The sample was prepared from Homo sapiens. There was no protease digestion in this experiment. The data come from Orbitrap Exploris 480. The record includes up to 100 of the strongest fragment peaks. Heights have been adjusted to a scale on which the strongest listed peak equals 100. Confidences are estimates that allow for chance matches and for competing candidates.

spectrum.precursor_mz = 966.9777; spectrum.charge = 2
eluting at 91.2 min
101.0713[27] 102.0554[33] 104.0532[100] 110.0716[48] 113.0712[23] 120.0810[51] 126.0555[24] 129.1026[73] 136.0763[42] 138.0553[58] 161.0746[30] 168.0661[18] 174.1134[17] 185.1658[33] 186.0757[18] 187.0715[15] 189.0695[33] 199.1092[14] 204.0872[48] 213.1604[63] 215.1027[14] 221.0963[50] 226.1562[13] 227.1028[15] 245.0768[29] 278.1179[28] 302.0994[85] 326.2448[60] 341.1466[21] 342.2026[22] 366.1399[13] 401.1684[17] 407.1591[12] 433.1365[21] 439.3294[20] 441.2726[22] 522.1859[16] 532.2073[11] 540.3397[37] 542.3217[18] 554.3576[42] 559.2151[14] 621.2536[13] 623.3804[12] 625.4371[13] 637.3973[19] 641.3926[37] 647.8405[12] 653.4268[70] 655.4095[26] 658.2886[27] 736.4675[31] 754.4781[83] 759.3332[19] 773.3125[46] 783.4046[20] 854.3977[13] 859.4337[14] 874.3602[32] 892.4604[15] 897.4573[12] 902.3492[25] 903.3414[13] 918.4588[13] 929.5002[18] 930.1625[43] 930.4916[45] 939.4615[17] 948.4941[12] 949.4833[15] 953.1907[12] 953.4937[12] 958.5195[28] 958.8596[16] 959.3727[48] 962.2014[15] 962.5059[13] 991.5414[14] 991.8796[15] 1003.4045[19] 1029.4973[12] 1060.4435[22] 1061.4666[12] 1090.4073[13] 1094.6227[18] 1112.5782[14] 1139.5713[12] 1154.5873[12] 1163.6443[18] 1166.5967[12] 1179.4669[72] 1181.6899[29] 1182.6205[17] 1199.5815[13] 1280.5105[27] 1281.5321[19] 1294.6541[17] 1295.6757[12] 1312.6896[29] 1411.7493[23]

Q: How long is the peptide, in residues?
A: Residues: 18.

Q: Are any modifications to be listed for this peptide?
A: Negative.

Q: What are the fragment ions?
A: 221.10 is y2; 278.12 is y3; 407.16 is y4; 522.19 is y5; 621.25 is y6; 1179.47 is y11; 1280.51 is y12; 213.16 is b2; 326.24 is b3; 439.33 is b4; 554.36 is b5; 653.43 is b6; 754.48 is b7; 1094.62 is b10; 1312.69 is b12; 1411.75 is b13; 736.47 is b7-H2O; 1163.64 is b11-H2O; 1295.68 is b12-NH3; 185.17 is a2; 302.10 is internal DEG; 341.15 is internal PDQ; 342.20 is internal LLD; 401.17 is internal VDEG; 441.27 is internal VLLD; 658.29 is internal PDQSMV; 101.07 is Q immonium; 102.06 is E immonium; 104.05 is M immonium

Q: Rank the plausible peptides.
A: LVLLDVTPDQSMVDEGMA [probable]

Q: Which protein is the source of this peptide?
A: Isoleucine--tRNA ligase, cytoplasmic (IARS1, P41252), residues 970 to 987.

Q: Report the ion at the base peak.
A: That's M immonium at m/z 104.0532, in other words the immonium ion of methionine.

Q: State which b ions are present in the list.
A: b2, b3, b4, b5, b6, b7, b10, b12 and b13.